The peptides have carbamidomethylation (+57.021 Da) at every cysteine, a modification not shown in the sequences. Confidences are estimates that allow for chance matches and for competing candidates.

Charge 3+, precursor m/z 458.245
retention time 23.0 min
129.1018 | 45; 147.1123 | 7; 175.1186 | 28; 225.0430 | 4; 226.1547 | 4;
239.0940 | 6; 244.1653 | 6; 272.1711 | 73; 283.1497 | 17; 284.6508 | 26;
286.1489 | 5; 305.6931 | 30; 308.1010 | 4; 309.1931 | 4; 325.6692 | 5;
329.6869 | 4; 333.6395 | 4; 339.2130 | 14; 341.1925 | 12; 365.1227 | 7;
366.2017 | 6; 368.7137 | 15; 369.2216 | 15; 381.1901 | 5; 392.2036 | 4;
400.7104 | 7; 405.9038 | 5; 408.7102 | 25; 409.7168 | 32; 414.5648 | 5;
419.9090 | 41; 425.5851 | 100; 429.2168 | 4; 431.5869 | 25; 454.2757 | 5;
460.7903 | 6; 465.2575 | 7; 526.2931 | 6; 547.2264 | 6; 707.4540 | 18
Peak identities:
mz,ion
175.12,y(1)+ +R
272.17,y(2)+ +P
369.22,y(3)+ +P
707.45,y(6)+ +PIK
460.79,y(8)++ +GR
286.15,b(2)+ +RE
333.64,b(5)++ +S[Phospho]GR
284.65,b(5)-H3PO4++
425.59,prec-H3PO4+++
226.15,int(KP)
Peptide matches: {"RES[Phospho]GRPIKPPR": "99%"}
Modifications: phosphorylation on S3; Elemental formula: C55H98N21O18P; Monoisotopic mass: 1371.7136 Da; Intensity explained: 43%; Cleavages seen: 6 of 10; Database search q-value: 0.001; Protein: Bromodomain-containing protein 2 (BRD2, P25440); Order not shown by the fragments: R1-E2, G4-R5, P6-K8

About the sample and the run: Sample organism: Homo sapiens. Digestion was done with trypsin. The spectra were recorded on Q Exactive Plus.